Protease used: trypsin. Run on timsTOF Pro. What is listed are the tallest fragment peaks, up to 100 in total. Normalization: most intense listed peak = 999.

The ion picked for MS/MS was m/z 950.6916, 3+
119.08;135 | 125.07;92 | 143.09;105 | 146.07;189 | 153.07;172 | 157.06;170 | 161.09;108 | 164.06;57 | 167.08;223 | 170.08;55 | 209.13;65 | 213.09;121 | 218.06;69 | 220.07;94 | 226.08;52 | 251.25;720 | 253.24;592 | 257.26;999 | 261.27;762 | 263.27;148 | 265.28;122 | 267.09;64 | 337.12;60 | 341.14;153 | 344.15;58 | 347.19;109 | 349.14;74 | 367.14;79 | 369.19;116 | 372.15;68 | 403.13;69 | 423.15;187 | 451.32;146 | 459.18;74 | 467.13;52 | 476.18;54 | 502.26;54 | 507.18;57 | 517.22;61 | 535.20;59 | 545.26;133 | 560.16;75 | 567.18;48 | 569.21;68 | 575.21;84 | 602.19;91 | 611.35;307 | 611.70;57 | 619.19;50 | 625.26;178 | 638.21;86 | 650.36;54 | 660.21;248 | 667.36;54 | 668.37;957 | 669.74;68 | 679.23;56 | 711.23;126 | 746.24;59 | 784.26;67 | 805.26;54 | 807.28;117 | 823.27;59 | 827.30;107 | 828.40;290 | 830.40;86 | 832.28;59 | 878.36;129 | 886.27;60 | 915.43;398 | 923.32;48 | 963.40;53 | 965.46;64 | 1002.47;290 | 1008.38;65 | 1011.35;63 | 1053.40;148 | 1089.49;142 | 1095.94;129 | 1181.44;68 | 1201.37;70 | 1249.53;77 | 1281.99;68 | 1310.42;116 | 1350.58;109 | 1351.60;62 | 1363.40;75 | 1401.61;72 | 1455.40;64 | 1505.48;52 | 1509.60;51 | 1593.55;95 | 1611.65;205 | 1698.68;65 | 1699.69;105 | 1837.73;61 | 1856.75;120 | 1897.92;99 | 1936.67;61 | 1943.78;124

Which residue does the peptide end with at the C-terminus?
Lysine [K].

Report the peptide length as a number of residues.
22 residues in total.

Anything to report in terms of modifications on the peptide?
Yes, it is modified: acetylation on the N-terminus, carbamidomethylation on C5, carbamidomethylation on C7, carbamidomethylation on C13, carbamidomethylation on C15, carbamidomethylation on C19, carbamidomethylation on C21 and a TMTpro tag on K22.

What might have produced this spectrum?
[Acetyl]-MDPNC[Carbamidomethyl]SC[Carbamidomethyl]STGSTC[Carbamidomethyl]TC[Carbamidomethyl]SSSC[Carbamidomethyl]GC[Carbamidomethyl]K[TMTpro] (99%)

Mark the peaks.
- y1, 451.32
- y2, 611.35
- y3, 668.37
- y4, 828.40
- y5, 915.43
- y6, 1002.47
- y7, 1089.49
- y8, 1249.53
- y8^2, 625.26
- y9, 1350.58
- y11, 1611.65
- y12, 1698.68
- y13^2, 878.36
- y14, 1856.75
- y15, 1943.78
- y17^2, 1095.94
- b5, 660.21
- y3-18, 650.36
- y15-18^2, 963.40
- a1, 146.07
- int. PNC[Carbamidomethyl]SC[Carbamidomethyl], 619.19
- y12 M+1, 1699.69